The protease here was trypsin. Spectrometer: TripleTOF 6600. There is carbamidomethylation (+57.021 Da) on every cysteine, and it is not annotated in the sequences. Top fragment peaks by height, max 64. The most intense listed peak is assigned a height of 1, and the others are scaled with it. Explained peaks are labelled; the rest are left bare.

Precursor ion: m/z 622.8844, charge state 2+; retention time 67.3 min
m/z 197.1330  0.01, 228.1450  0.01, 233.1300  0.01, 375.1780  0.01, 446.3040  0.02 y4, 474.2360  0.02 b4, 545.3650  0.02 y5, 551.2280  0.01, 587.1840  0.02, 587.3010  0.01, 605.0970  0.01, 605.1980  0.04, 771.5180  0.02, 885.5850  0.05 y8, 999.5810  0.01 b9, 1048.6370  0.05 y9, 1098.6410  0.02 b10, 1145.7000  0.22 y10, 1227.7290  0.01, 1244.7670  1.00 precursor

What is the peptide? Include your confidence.
VPYNILVSLVK, probability 0.99

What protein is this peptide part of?
Late embryogenesis abundant protein Lea14-A (LEA14-A, P46518), residues 96 to 106.